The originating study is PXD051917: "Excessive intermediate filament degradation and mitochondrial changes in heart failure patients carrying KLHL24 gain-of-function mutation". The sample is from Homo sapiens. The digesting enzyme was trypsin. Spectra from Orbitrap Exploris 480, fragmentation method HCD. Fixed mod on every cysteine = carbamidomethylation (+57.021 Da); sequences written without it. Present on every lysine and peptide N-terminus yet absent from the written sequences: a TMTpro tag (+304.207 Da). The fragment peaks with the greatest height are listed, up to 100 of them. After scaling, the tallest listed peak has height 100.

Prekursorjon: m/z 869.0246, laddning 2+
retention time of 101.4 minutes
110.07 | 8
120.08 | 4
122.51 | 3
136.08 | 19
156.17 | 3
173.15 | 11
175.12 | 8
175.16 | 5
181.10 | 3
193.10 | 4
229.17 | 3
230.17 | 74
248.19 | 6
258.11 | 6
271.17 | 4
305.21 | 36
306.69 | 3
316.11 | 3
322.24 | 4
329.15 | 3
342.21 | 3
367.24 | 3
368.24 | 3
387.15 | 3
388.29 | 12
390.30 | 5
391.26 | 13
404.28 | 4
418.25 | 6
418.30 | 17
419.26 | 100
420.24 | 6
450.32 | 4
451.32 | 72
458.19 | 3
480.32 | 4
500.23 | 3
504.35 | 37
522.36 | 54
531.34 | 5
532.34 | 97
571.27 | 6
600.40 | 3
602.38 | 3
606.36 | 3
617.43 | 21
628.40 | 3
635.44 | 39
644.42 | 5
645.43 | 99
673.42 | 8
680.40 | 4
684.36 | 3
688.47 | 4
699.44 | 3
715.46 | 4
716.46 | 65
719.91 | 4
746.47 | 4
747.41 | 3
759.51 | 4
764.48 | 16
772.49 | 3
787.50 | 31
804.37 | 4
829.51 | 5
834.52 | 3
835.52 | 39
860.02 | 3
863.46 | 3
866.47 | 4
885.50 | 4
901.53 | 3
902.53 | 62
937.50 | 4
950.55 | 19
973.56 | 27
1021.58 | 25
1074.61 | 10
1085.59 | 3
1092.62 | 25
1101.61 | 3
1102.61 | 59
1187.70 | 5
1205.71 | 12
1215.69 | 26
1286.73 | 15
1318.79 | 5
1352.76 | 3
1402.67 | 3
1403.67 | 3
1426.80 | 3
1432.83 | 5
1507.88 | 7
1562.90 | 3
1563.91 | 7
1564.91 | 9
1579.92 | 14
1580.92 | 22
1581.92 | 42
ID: NLLAADAELAK
Reliability: near certain, 99%
Precursor mass error: +1.0 ppm | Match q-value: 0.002 | Source protein: Protein unc-45 homolog B (UNC45B, Q8IWX7) | Organism: Homo sapiens | Neutral mass: 1736.035 Da | Termini: one end was not made by the enzyme
Peak labels: 419.26 b1, 645.43 b3, 532.34 b2, 451.32 y1, 716.46 b4, 902.53 b6, 1102.61 b8, 522.36 y2, 835.52 y5, 635.44 y3, 504.35 a2, 305.21 tag ion, 787.50 b5, 973.56 b7, 1215.69 b9, 1092.62 y8, 1021.58 y7, 617.43 a3, 950.55 y6, 764.48 y4, 1286.73 b10, 391.26 a1, 1205.71 y9, 1074.61 y8-18, 258.11 internal-AAD, 1318.79 y10, 1187.70 y9-18, 688.47 a4, 759.51 a5, 885.50 b6-17, 746.47 y4-18, 387.15 internal-ADAE, 860.02 p-18^2, 316.11 internal-DAE, 1085.59 b8-17, 699.44 b4-17, 628.40 b3-17, 329.15 internal-AADA